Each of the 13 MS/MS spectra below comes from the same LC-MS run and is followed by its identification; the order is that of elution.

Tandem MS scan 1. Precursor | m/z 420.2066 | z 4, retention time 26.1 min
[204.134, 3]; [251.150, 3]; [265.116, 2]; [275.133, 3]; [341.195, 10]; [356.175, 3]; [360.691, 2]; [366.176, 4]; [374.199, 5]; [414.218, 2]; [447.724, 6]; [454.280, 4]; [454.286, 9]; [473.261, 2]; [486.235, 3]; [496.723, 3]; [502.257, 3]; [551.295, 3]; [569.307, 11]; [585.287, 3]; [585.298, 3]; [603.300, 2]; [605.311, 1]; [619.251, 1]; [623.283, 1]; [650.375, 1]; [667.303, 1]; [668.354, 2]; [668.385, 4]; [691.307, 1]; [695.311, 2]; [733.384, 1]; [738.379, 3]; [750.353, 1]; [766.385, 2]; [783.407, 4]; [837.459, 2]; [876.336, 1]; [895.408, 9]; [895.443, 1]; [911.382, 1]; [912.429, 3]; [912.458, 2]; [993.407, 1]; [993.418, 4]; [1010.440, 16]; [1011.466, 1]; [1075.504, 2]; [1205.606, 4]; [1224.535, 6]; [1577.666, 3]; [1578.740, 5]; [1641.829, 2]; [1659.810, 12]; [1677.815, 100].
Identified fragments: [(204.13, "y2"), (341.20, "y3"), (454.28, "y4"), (569.31, "y5"), (668.39, "y6"), (783.41, "y7"), (912.43, "y8"), (1075.50, "y9"), (1578.74, "y13"), (374.20, "b3"), (502.26, "b4"), (603.30, "b5"), (895.41, "b7"), (1010.44, "b8"), (1224.54, "b10"), (551.30, "y5-H2O"), (650.38, "y6-H2O"), (766.39, "y7-NH3"), (447.72, "y8-H2O²⁺"), (585.29, "b5-H2O"), (993.41, "b8-NH3"), (496.72, "b8-H2O²⁺"), (1677.82, "precursor")]
Match: VHHQTYEDVDLHGK
Probability correct: 0.99

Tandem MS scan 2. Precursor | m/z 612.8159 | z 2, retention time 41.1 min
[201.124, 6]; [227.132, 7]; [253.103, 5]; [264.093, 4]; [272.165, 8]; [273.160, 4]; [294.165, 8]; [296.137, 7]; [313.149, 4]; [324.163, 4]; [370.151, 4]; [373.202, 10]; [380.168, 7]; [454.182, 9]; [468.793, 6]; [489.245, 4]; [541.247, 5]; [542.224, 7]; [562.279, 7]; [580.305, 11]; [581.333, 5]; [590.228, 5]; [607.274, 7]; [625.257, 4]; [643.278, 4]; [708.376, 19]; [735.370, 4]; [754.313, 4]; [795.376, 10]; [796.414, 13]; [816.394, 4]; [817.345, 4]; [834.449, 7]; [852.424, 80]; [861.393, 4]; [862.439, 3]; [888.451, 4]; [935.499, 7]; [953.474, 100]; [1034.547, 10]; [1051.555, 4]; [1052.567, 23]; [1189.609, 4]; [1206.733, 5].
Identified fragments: [(580.31, "y5"), (708.38, "y7"), (852.42, "y9"), (953.47, "y10"), (272.17, "b3"), (373.20, "b4"), (201.12, "VT internal")]
Match: TAVTGSGANTAFK
Probability correct: 0.90

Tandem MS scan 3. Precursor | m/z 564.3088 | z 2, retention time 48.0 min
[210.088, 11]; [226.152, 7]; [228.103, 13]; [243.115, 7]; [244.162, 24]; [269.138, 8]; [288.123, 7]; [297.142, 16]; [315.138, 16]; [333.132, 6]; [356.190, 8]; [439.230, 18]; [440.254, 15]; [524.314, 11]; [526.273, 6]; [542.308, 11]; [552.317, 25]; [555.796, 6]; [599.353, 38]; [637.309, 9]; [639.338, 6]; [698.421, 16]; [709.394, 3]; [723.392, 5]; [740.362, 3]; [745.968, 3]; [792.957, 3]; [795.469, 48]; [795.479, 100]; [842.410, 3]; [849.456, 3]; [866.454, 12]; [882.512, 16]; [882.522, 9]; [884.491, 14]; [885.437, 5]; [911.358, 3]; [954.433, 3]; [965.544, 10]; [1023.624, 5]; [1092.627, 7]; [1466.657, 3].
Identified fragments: [(244.16, "y2"), (599.35, "y7"), (698.42, "y8"), (795.47, "y9"), (882.51, "y10"), (965.54, "y11-H2O"), (555.80, "precursor-NH3²⁺"), (439.23, "PVGGGA internal")]
Match: GSTSPVGGGAIPK
Probability correct: 0.90

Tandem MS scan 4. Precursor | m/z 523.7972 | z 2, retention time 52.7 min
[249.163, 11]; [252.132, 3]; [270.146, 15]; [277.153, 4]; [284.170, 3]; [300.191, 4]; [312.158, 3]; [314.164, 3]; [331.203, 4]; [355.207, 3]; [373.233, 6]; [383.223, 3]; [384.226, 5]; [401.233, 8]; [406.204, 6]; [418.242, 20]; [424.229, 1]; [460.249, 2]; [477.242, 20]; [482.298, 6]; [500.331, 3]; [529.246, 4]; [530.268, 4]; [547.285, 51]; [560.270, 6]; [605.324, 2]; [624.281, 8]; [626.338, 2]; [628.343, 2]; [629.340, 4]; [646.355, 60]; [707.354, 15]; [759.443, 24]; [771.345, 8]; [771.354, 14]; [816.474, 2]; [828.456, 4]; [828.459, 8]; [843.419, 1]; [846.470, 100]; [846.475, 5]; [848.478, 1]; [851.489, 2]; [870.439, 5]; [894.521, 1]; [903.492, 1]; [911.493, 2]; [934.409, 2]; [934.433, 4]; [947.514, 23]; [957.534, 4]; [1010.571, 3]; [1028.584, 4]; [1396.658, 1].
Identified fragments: [(331.20, "y3"), (418.24, "y4"), (547.29, "y5"), (646.36, "y6"), (759.44, "y7"), (846.47, "y8"), (947.51, "y9"), (401.23, "b4"), (629.34, "b6"), (628.34, "y6-H2O"), (828.46, "y8-H2O"), (270.15, "b3-H2O"), (383.22, "b4-H2O"), (482.30, "b5-H2O"), (300.19, "SLV internal")]
Match: VTSLVESGVR
Probability correct: 0.99

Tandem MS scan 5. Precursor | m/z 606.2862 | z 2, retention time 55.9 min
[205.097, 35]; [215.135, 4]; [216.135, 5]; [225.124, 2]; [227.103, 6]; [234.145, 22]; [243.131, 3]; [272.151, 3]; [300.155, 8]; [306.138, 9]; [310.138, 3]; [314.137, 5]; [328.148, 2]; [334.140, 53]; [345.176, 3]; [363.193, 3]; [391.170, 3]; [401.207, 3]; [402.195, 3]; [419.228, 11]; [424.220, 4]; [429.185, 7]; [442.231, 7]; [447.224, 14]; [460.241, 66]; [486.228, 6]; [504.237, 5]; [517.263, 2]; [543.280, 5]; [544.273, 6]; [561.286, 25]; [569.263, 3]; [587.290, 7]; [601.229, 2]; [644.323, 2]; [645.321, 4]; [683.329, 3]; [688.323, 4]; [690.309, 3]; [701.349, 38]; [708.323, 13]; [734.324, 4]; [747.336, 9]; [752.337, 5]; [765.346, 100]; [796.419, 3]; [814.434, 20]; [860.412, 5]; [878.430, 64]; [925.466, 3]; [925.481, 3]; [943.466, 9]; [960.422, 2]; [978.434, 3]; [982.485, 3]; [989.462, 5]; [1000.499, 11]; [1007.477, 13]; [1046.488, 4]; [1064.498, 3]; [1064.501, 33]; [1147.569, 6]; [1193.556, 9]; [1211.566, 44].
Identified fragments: [(234.15, "y2"), (363.19, "y3"), (460.24, "y4"), (561.29, "y5"), (708.32, "y6"), (765.35, "y7"), (878.43, "y8"), (1007.48, "y9"), (1064.50, "y10"), (205.10, "b2"), (334.14, "b3"), (447.22, "b4"), (752.34, "b7"), (978.43, "b9"), (216.14, "y2-H2O"), (345.18, "y3-H2O"), (442.23, "y4-H2O"), (543.28, "y5-H2O"), (644.32, "y6-CH4SO"), (690.31, "y6-H2O"), (701.35, "y7-CH4SO"), (747.34, "y7-H2O"), (814.43, "y8-CH4SO"), (860.41, "y8-H2O"), (989.46, "y9-H2O"), (1000.50, "y10-CH4SO"), (1046.49, "y10-H2O"), (734.32, "b7-H2O"), (960.42, "b9-H2O"), (419.23, "a4"), (1211.57, "precursor"), (227.10, "PE internal"), (300.16, "GEL internal"), (314.14, "PES internal")]
Match: FGELGM(ox)TPESK
Probability correct: 0.99

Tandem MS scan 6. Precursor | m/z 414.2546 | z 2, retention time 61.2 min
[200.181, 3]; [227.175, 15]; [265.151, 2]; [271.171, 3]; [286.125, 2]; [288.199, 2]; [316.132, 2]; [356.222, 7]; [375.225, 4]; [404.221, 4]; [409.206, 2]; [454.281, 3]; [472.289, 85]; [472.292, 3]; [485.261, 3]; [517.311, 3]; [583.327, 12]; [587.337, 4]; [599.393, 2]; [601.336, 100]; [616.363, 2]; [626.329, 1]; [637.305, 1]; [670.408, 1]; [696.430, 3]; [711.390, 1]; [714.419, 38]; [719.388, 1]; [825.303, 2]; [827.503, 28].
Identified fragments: [(472.29, "y4"), (601.34, "y5"), (714.42, "y6"), (227.18, "b2"), (356.22, "b3"), (454.28, "y4-H2O"), (583.33, "y5-H2O"), (827.50, "precursor")]
Match: IIEVTPR
Probability correct: 0.90

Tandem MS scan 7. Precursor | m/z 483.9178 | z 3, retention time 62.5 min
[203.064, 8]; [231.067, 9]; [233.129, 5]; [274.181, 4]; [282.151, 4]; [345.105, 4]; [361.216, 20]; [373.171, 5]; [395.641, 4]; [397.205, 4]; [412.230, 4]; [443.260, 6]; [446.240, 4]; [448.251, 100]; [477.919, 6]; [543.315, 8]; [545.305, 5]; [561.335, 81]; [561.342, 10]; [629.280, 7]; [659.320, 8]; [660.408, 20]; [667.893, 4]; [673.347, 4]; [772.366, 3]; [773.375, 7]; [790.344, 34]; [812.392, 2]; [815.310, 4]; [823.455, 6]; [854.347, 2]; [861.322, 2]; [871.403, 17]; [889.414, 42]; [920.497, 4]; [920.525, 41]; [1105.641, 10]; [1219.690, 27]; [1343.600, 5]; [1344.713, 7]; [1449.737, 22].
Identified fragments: [(361.22, "y3"), (448.25, "y4"), (561.34, "y5"), (660.41, "y6"), (823.46, "y7"), (412.23, "y7²⁺"), (920.53, "y8"), (1105.64, "y10"), (1219.69, "y11"), (345.11, "b3"), (790.34, "b7"), (889.41, "b8"), (543.32, "y5-H2O"), (871.40, "b8-H2O"), (203.06, "a2"), (477.92, "precursor-H2O³⁺"), (1449.74, "precursor"), (446.24, "GKPY internal")]
Match: DDNGKPYVLSSVR
Probability correct: 0.99

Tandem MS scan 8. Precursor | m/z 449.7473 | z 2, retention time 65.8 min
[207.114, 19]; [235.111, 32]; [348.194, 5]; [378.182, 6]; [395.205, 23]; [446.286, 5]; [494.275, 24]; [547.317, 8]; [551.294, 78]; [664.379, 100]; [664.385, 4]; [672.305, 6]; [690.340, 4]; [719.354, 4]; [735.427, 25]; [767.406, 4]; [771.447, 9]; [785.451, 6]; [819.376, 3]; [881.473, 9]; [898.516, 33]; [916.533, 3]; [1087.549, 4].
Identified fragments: [(395.21, "y3"), (494.28, "y4"), (551.29, "y5"), (664.38, "y6"), (735.43, "y7"), (235.11, "b2"), (348.19, "b3"), (378.18, "y3-NH3"), (207.11, "a2")]
Match: YALGVGYR
Probability correct: 0.99

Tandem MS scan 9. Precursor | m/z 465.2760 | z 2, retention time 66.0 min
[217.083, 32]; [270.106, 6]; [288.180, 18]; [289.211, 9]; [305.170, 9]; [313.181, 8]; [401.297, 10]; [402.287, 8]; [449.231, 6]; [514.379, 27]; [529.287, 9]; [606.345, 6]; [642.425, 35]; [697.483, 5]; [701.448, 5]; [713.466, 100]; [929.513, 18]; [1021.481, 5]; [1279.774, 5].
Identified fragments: [(514.38, "y4"), (642.43, "y5"), (713.47, "y6"), (217.08, "b2"), (270.11, "b3-H2O")]
Match: SEAQILLR
Probability correct: 0.90

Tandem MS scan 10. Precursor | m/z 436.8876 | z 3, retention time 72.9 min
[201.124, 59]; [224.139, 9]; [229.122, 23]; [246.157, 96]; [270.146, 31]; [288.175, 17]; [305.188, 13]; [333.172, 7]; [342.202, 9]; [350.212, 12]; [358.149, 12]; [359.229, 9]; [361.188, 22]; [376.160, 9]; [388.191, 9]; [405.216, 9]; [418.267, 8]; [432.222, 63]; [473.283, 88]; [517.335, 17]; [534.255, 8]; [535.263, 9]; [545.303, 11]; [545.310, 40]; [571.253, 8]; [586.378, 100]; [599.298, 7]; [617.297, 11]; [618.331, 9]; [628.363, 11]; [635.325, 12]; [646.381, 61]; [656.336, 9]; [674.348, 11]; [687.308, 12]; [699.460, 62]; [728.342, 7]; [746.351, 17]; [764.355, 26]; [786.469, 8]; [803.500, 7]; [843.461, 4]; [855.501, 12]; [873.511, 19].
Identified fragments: [(246.16, "y2"), (361.19, "y3"), (432.22, "y4"), (545.30, "y5"), (674.35, "y6"), (405.22, "b3"), (534.26, "b4"), (764.36, "b6"), (656.34, "y6-H2O"), (224.14, "b2-H2O"), (388.19, "b3-NH3"), (617.30, "b5-H2O")]
Match: QLYETELADAR
Probability correct: 0.99

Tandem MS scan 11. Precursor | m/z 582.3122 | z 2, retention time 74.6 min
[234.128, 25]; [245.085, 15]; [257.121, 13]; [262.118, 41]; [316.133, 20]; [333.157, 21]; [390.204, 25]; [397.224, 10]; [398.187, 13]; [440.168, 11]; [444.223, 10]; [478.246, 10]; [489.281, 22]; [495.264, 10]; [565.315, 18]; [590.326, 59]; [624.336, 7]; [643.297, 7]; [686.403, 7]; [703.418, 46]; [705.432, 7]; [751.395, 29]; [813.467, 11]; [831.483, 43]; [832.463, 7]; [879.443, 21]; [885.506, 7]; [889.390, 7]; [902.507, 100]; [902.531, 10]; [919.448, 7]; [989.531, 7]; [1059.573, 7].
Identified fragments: [(390.20, "y4"), (489.28, "y5"), (590.33, "y6"), (703.42, "y7"), (831.48, "y8"), (902.51, "y9"), (262.12, "b2"), (333.16, "b3"), (813.47, "y8-H2O"), (316.13, "b3-NH3"), (234.13, "a2")]
Match: NFAQLTVGGTR
Probability correct: 0.99

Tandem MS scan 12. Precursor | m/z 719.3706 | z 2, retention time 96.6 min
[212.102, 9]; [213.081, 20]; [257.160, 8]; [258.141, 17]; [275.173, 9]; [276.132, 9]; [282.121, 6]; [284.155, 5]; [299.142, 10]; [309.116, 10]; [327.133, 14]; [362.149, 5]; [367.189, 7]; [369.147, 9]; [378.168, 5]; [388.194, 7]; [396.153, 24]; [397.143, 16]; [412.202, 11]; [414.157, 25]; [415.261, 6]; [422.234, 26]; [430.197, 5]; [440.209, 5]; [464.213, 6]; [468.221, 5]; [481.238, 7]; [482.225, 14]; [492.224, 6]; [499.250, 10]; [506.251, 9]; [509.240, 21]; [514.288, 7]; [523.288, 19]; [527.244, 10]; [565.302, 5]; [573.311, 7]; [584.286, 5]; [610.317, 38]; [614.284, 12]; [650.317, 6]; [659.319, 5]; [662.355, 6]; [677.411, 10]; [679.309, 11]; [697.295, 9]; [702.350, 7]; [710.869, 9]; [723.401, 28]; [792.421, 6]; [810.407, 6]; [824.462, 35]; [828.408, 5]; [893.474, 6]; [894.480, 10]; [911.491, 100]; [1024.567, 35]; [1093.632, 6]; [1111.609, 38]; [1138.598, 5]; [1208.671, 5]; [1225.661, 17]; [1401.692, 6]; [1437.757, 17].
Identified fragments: [(275.17, "y2"), (422.23, "y3"), (523.29, "y4"), (610.32, "y5"), (723.40, "y6"), (824.46, "y7"), (911.49, "y8"), (1024.57, "y9"), (1111.61, "y10"), (1225.66, "y11"), (327.13, "b3"), (414.16, "b4"), (527.24, "b5"), (614.28, "b6"), (828.41, "b8"), (257.16, "y2-H2O"), (258.14, "y2-NH3"), (893.47, "y8-H2O"), (309.12, "b3-H2O"), (396.15, "b4-H2O"), (397.14, "b4-NH3"), (509.24, "b5-H2O"), (810.41, "b8-H2O"), (499.25, "a5"), (212.10, "PN internal"), (464.21, "STFQ internal")]
Match: DPNSLSTLSTFQK
Probability correct: 0.99

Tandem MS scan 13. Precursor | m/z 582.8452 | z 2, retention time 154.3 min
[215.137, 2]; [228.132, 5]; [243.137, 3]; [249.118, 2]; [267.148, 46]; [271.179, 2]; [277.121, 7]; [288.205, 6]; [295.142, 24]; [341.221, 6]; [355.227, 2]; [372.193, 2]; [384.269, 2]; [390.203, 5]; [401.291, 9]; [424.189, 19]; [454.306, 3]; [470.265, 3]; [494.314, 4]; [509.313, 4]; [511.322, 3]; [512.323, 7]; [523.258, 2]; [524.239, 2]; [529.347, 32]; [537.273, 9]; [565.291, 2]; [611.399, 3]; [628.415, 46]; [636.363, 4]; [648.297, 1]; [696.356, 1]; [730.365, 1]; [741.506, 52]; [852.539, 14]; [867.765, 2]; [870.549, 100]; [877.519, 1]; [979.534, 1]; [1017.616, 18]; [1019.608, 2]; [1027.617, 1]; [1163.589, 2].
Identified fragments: [(288.21, "y2"), (401.29, "y3"), (529.35, "y4"), (628.42, "y5"), (741.51, "y6"), (870.55, "y7"), (1017.62, "y8"), (509.31, "y8²⁺"), (295.14, "b2"), (424.19, "b3"), (537.27, "b4"), (271.18, "y2-NH3"), (384.27, "y3-NH3"), (512.32, "y4-NH3"), (611.40, "y5-NH3"), (852.54, "y7-H2O"), (267.15, "a2"), (243.14, "EL internal"), (277.12, "FE internal"), (341.22, "LVQ internal"), (372.19, "FEL-H2O internal"), (390.20, "FEL internal"), (454.31, "LVQL internal"), (470.27, "ELVQ internal")]
Match: FFELVQLLR
Probability correct: 0.99

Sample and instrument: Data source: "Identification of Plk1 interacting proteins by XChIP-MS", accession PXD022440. The sample was sourced from Xenopus laevis. The study asks which chromatin-bound and nuclear proteins interact with Polo-like kinase 1 during unperturbed DNA replication in Xenopus egg extracts. Sperm nuclei replicated in extract for 15 or 60 minutes were cross-linked, their chromatin was sheared, and it was immunoprecipitated with anti-Plk1 or pre-immune control serum before shotgun proteomics. Formaldehyde cross-linked nuclei, sonication, immunoprecipitation with anti-Plk1 or pre-immune serum on protein A Sepharose, short SDS-PAGE, in-gel trypsin digestion; nanoRSLC C18 75 cm, 180 min gradient, TripleTOF 4600, DDA top 20 CID. Conditions of this sample: material: chromatin immunoprecipitate from sperm nuclei replicated in egg extract; extract: formaldehyde cross-linked chromatin immunoprecipitation, in-gel tryptic digest. Digested with trypsin. Data were collected on TripleTOF 4600.